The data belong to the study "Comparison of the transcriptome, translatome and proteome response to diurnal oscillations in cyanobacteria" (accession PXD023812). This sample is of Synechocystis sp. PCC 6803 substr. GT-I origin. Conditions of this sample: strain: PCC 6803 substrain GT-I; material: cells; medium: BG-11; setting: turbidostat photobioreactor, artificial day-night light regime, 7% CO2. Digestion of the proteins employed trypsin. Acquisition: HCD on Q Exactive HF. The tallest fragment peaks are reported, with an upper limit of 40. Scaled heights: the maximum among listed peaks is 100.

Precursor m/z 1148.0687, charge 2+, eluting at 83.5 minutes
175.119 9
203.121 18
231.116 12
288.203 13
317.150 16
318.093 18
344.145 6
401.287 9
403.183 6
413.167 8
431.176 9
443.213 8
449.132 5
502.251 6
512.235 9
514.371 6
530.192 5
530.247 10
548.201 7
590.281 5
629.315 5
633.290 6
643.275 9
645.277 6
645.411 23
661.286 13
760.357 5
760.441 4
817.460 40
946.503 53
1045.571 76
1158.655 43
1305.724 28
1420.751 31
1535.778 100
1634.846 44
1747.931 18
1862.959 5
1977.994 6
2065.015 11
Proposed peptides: {"VMSN[Deamidated]DLVDDFIVEGDMLILR": 0.98}
Mods: deamidation on N4
Molecular formula: C100H163N23O34S2
Theoretical neutral mass: 2294.1174 Da
Intensity explained: 90%
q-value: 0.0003
Precursor neutral mass: 2294.123 Da
Stretches of unproven order: V1-M2
Peaks accounted for:
175.119 9 y1
203.121 18 a2
231.116 12 b2
288.203 13 y2
317.150 16 unassigned
318.093 18 int SN[Deamidated]D
344.145 6 int N[Deamidated]DL
401.287 9 y3
403.183 6 unassigned
413.167 8 unassigned
431.176 9 int SN[Deamidated]DL
443.213 8 int N[Deamidated]DLV
449.132 5 int MSN[Deamidated]D
502.251 6 unassigned
512.235 9 unassigned
514.371 6 y4
530.192 5 b5-H2O
530.247 10 unassigned
548.201 7 b5
590.281 5 unassigned
629.315 5 unassigned
633.290 6 a6
643.275 9 b6-H2O
645.277 6 unassigned
645.411 23 y5
661.286 13 b6
760.357 5 b7
760.441 4 y6
817.460 40 y7
946.503 53 y8
1045.571 76 y9
1158.655 43 y10
1305.724 28 y11
1420.751 31 y12
1535.778 100 y13
1634.846 44 y14
1747.931 18 y15
1862.959 5 y16
1977.994 6 y17
2065.015 11 y18